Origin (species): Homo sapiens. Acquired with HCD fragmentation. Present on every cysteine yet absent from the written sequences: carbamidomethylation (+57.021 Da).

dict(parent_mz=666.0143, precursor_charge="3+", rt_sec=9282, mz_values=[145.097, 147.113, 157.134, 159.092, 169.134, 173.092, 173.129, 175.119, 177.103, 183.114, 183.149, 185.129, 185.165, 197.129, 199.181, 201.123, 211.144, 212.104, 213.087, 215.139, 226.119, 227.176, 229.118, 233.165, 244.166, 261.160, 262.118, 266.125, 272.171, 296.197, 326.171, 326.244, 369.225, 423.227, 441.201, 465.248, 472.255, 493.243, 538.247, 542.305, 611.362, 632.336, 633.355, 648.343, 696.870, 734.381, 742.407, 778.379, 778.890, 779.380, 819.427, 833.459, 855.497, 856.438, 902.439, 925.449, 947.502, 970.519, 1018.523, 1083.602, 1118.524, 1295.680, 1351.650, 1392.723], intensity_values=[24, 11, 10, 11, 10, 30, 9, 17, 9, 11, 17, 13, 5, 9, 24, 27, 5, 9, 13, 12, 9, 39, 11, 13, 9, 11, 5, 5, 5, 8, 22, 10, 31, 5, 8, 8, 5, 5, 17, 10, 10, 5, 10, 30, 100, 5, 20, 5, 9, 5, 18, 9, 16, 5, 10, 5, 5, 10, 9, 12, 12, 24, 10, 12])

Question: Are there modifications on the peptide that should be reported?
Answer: Negative.

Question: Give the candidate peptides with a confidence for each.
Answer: TALGFNPPDLDIMNKPPR, high

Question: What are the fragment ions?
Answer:
175.119	y(1)
272.171	y(2)
369.225	y(3)
611.362	y(5)
742.407	y(6)
855.497	y(7)
970.519	y(8)
1083.602	y(9)
542.305	y(9)(2+)
1295.680	y(11)
648.343	y(11)(2+)
1392.723	y(12)
696.870	y(12)(2+)
632.336	y(17)(3+)
173.092	b(2)
472.255	b(5)-18
145.097	a(2)
157.134	int(AL-28)
185.129	int(AL)
201.123	int(DL-28)
212.104	int(NP)
213.087	int(PD)
229.118	int(DL)
262.118	int(FN)
326.171	int(PDL)
423.227	int(PPDL)
441.201	int(PDLD)